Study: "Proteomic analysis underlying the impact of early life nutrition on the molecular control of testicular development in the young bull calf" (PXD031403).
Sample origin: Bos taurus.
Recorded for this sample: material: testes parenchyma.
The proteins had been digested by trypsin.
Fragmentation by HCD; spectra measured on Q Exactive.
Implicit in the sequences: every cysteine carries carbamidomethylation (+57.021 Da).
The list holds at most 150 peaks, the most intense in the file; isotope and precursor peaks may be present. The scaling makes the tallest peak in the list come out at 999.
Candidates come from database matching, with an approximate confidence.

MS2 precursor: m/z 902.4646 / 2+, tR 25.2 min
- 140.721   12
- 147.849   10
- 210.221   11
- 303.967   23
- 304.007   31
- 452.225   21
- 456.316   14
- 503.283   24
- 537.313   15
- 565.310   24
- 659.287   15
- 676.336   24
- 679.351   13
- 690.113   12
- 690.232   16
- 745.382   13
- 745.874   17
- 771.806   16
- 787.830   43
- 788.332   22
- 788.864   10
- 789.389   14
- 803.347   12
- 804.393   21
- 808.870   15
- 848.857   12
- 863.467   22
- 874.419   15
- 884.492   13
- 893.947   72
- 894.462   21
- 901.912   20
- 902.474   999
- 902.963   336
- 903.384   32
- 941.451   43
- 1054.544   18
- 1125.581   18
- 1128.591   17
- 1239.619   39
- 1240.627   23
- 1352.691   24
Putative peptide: LNSHINALHQGTQTNR
Posterior probability: 0.99
Modifications: none
Elemental formula: C74H122N28O25
Precursor error: +0.6 ppm
Bonds covered: 8 of 15
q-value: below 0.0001
Measured neutral mass: 1802.915 Da
Annotated peaks: 676.34 (y6), 804.39 (y7 +Q), 941.45 (y8 +H), 1054.54 (y9 +L), 1125.58 (y10 +A), 1239.62 (y11 +N), 1352.69 (y12 +I), 745.38 (y13^2 +H), 452.23 (b4), 565.31 (b5 +I), 679.35 (b6 +N), 863.47 (b8 +AL), 1128.59 (b10 +HQ), 537.31 (a5), 893.95 (parent-17^2), 1240.63 (y11 iso1)